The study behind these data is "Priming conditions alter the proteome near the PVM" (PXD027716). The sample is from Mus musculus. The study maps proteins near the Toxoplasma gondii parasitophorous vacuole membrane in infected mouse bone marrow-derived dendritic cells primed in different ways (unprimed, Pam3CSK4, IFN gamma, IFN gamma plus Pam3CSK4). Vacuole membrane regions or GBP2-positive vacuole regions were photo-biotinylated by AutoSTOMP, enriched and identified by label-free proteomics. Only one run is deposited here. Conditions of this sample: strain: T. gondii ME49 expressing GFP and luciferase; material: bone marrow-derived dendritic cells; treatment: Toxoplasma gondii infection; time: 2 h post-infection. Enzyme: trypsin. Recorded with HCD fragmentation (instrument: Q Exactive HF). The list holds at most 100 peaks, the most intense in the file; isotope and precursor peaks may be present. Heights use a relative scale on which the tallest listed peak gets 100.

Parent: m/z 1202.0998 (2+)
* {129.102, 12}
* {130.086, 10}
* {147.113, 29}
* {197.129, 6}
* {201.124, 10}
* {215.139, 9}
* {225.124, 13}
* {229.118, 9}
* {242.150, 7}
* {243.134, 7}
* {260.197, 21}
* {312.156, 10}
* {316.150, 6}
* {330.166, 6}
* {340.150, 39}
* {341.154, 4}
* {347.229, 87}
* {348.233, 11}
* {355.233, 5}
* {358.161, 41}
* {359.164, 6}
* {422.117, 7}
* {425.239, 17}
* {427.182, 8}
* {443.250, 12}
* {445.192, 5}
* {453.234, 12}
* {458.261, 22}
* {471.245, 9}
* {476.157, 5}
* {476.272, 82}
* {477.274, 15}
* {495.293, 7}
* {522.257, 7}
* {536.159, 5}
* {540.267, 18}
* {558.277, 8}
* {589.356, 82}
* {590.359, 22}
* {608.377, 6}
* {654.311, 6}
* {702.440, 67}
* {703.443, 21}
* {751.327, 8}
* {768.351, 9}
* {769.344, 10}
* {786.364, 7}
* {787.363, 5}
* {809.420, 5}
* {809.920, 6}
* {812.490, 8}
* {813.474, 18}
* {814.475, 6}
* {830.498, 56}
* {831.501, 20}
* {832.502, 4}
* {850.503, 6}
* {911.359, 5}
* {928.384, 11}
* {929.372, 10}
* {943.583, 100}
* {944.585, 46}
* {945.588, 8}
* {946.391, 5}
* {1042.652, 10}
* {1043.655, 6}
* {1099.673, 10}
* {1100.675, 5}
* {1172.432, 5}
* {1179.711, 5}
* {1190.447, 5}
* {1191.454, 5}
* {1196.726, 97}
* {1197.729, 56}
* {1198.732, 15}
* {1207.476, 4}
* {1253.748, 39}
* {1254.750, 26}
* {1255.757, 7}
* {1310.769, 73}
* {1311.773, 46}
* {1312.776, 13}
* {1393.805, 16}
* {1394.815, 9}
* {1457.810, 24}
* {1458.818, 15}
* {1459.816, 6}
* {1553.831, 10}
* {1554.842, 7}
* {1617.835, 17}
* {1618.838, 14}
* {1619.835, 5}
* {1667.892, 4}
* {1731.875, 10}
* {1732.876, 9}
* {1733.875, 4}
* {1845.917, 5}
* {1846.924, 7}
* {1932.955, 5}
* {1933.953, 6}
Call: ELDLSNNC[+57.0215]M[+15.9949]GGPGVLQLLESLK (prob. 99%)
Elemental formula: C101H171N27O36S2
Error: +1.2 ppm
Share of listed intensity explained: 95%
Bonds covered: 20 of 21
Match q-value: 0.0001
Source protein: Ribonuclease inhibitor (Rnh1, Q91VI7)
Organism: Mus musculus
Peak labels: y1 (147.113); y2 (260.197); y3 (347.229); y4 (476.272); y5 (589.356); y6 (702.440); y7 (830.498); y8 (943.583); y9 (1042.652); y10 (1099.673); y11 (1196.726); y12 (1253.748); y13 (1310.769); y14 (1457.810); y15 (1617.835); y15(2+) (809.420); y16 (1731.875); y17 (1845.917); y18 (1932.955); b2 (243.134); b3 (358.161); b4 (471.245); b5 (558.277); b7 (786.364); b8 (946.391); b11 (1207.476); y1-H2O (129.102); y1-NH3 (130.086); y4-H2O (458.261); y7-H2O (812.490); y7-NH3 (813.474); y14-CH4SO (1393.805); y15-CH4SO (1553.831); b2-H2O (225.124); b3-H2O (340.150); b4-H2O (453.234); b5-H2O (540.267); b6-H2O (654.311); b7-H2O (768.351); b7-NH3 (769.344); b8-H2O (928.384); b8-NH3 (929.372); b11-NH3 (1190.447); a2 (215.139); a3 (330.166); a4 (443.250); int(LS) (201.124); int(LD) (229.118); int(LQ) (242.150); int(DLS) (316.150); int(LQL) (355.233); int(NC[+57.0215]M[+15.9949]) (422.117); int(SNNC[+57.0215]) (476.157); int(PGVLQ) (495.293); int(NNC[+57.0215]M[+15.9949]) (536.159); int(PGVLQL) (608.377); b3-H2O isotope (341.154); y3 isotope (348.233); b3 isotope (359.164); y4 isotope (477.274); y5 isotope (590.359); y6 isotope (703.443); b7 isotope (787.363); y15(2+) isotope (809.920); y7-NH3 isotope (814.475); y7 isotope (831.501); y7 2nd isotope (832.502); y8 isotope (944.585); y8 2nd isotope (945.588); y9 isotope (1043.655); y10 isotope (1100.675); b11-NH3 isotope (1191.454); y11 isotope (1197.729); y11 2nd isotope (1198.732); y12 isotope (1254.750); y12 2nd isotope (1255.757); y13 isotope (1311.773); y13 2nd isotope (1312.776); y14-CH4SO isotope (1394.815); y14 isotope (1458.818); y14 2nd isotope (1459.816); y15-CH4SO isotope (1554.842); y15 isotope (1618.838); y15 2nd isotope (1619.835); y16 isotope (1732.876); y16 2nd isotope (1733.875); y17 isotope (1846.924); y18 isotope (1933.953)